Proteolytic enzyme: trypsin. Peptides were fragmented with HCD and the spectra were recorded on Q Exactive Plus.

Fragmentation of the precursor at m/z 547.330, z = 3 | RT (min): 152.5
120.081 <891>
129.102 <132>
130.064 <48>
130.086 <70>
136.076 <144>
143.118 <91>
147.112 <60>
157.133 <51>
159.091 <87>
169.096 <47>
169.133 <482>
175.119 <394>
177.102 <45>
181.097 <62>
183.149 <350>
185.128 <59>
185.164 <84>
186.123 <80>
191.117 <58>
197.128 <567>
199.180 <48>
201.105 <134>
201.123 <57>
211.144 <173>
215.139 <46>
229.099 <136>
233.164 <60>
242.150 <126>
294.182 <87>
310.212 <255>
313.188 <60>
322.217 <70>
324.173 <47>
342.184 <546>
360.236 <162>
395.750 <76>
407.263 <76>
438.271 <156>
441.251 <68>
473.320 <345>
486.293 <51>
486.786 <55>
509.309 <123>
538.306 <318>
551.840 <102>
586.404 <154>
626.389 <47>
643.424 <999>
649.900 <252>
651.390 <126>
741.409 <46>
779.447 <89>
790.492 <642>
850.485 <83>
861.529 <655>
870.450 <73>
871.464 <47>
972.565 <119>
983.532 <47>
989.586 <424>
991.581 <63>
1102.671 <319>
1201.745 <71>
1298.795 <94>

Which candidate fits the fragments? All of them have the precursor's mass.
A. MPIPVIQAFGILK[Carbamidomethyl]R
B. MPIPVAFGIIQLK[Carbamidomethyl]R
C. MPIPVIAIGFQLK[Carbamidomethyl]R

Candidate A. Matched ions (b and y): 21 for A, 11 for B and 13 for C.

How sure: 0.90
Annotated peaks: y5 at 643.424, imm F at 120.081, y7 at 861.529, y6 at 790.492, int(PV) at 197.128, b3 at 342.184, int(PV-CO) at 169.133, y8 at 989.586, y1 at 175.119, int(PI-CO) at 183.149, y3 at 473.320, y9 at 1102.671, b5 at 538.306, int(IPV) at 310.212, y11++ at 649.900, int(PI) at 211.144, y2 at 360.236, int(PVIQ) at 438.271, y4 at 586.404, b2 at 229.099, a2 at 201.105, int(IQ) at 242.150, b6 at 651.390, int(PVIQA) at 509.309, y8-NH3 at 972.565, y9++ at 551.840, y11 at 1298.795, b7 at 779.447, b8 at 850.485, int(PIPV) at 407.263, y6++ at 395.750, y10 at 1201.745, y5++ at 322.217, int(IQA) at 313.188, y8-NH3++ at 486.786, b3-H2O at 324.173